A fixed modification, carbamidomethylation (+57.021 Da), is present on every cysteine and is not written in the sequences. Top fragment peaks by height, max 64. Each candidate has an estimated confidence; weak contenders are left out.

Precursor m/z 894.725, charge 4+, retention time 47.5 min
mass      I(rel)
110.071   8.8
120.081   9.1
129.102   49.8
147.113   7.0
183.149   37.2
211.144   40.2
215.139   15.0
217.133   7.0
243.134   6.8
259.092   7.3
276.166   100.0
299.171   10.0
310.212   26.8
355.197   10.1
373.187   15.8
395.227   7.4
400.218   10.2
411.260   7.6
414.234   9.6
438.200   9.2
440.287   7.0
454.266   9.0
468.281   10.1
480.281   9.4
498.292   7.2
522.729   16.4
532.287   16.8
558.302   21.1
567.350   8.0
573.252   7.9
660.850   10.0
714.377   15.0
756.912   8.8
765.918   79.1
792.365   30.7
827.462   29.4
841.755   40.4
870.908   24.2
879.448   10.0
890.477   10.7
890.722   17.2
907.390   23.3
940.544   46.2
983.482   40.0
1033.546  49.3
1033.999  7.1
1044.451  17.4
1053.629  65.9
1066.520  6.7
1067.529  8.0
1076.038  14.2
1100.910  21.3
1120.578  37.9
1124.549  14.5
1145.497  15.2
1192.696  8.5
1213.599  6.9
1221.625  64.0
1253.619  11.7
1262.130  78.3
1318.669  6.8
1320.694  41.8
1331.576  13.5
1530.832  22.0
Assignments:
mz,ion
110.071,imm H
120.081,imm F
211.144,b2-17
276.166,y2
373.187,internal PFQ
400.218,b4
414.234,b8^2
440.287,internal VNLL
522.729,y9^2
558.302,internal PFQGK
573.252,y10^2
714.377,b7
792.365,y7
827.462,b8
841.755,y22^3
870.908,y15^2
879.448,y23^3
907.390,y8
940.544,b9
983.482,y17^2
1044.451,y9
1053.629,b10
1067.529,y19-17^2
1076.038,y19^2
1100.910,b30^3
1145.497,y10
1213.599,y21^2
1253.619,y22-17^2
1262.130,y22^2
1318.669,y23^2
1331.576,y11
Proposed sequence: KVGDTVNLLIPFQGKPKPQAIWTHDGCALDTR (strong, 90%)
Theoretical neutral mass: 3574.8719 Da
Explained intensity: 54%
Cleavages seen: 15 of 31
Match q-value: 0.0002
Protein's organism: Homo sapiens
Observed mass: 3574.871 Da
Order taken from the database: K1-D4, T5-N7, F12-Q13, G14-K15, P16-K17, P18-I21, G26-D30, T31-R32
Looks chimeric with: SGIPIVTSPYQIHFTK/2 at m/z 894.49, with y1 147.113, b4 355.197, y3 395.227, b5 468.281, y4 532.287, b6 567.350, y8 1033.546, y9 1120.578, y10 1221.625, y11 1320.694, y13 1530.832

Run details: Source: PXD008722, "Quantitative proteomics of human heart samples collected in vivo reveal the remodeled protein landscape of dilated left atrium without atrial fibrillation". The sample analysed here came from Homo sapiens. Recorded for this sample: material: right atrium biopsy; clinical group: mitral valve regurgitation; fraction: 5. Protease used: trypsin. The instrument was Q Exactive, and the fragmentation method was HCD.